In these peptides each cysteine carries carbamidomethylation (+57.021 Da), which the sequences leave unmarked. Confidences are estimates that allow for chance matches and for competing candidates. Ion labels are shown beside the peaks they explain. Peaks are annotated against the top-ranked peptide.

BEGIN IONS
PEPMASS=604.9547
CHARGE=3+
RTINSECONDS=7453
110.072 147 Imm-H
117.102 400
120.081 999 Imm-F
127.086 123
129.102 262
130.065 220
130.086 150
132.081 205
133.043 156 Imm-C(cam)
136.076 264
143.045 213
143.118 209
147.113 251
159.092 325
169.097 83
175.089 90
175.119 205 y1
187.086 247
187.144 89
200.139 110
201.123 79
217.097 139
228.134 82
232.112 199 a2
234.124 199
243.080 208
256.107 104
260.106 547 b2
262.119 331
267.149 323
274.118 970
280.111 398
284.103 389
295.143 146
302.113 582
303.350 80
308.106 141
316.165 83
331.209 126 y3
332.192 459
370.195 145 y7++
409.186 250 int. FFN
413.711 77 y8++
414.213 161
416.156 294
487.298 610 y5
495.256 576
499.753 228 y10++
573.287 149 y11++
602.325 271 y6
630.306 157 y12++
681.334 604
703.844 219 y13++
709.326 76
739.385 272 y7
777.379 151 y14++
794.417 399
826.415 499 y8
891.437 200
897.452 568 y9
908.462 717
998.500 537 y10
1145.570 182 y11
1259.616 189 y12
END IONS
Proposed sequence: VCFFNFTASHDGVGVR
Chance of being right: 0.99
Modified residues: only the fixed ones | Chemical formula: C81H117N23O23S | Monoisotopic mass: 1811.8413 Da | Mass error: +0.5 ppm | Bond coverage: 12 of 15 | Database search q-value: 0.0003 | Observed mass: 1811.842 Da | Stretches of unproven order: V1-C2, G12-V13, G14-V15

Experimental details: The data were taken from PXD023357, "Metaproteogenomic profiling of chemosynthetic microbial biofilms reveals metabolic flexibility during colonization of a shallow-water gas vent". Sample conditions: organism: microbial mat metagenome (Epsilon- and Gammaproteobacteria); material: filamentous microbial biofilm; setting: shallow-water marine gas vent, about 3 m depth; extract: total protein, Laemmli buffer and urea, in-gel trypsin digest; method: label-free nanoLC-MS/MS, C18, Q Exactive HF, data-dependent acquisition. enzyme=trypsin.